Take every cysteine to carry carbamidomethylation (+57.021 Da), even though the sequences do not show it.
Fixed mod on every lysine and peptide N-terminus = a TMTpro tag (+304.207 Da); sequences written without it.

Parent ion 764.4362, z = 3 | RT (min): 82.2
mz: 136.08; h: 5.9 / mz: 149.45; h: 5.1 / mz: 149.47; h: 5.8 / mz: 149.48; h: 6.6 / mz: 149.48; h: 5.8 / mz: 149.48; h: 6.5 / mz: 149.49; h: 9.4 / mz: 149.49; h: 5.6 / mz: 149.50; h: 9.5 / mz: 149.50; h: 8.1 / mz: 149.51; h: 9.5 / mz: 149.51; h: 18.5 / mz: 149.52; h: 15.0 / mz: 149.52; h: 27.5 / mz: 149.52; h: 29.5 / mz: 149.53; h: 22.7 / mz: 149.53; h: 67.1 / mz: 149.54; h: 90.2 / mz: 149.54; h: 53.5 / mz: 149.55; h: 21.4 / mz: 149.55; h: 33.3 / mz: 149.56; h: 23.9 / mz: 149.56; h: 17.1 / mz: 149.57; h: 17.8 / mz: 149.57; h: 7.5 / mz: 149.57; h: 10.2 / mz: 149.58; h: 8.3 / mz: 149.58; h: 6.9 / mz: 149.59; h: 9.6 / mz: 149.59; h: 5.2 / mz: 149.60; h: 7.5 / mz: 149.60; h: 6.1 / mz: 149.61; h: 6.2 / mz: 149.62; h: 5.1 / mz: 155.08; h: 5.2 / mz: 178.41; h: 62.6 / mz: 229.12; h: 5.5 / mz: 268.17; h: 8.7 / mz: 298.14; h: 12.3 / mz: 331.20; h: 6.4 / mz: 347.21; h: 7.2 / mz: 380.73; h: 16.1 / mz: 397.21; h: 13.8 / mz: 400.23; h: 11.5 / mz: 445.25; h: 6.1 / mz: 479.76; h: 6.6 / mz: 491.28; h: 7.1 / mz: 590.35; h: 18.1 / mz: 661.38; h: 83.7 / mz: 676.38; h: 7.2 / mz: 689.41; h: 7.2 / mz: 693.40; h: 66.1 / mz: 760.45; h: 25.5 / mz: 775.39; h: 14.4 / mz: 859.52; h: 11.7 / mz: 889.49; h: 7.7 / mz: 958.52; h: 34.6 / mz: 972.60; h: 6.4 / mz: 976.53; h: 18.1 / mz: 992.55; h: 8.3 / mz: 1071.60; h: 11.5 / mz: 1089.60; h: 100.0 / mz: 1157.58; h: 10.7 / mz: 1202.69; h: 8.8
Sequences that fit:
1. ADVAVESLIPGLEPPVPQR [0.99]
Mods: only the fixed ones
Monoisotopic mass: 2290.2857 Da
Error: +0.5 ppm
Protein match: AP2-associated protein kinase 1 (AAK1, Q2M2I8)
Organism: Homo sapiens
Neutral mass: 2290.287 Da
Order not shown by the fragments: A1-D2, G11-E13, P14-V16, P17-R19
Fragment annotation: int(IPG) 268.17 | y6++ 347.21 | int(PGLE) 397.21 | y3+ 400.23 | b2+ 491.28 | b3+ 590.35 | b4+ 661.38 | y6-NH3+ 676.38 | y6+ 693.40 | b5+ 760.45 | b6+ 889.49 | b7+ 976.53 | y9+ 992.55 | b8-H2O+ 1071.60 | b8+ 1089.60 | b9+ 1202.69

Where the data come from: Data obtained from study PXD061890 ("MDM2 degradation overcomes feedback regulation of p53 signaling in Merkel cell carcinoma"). Sample from Homo sapiens. enzyme=trypsin. Tandem mass spectra were obtained on Orbitrap Fusion Lumos by means of HCD fragmentation.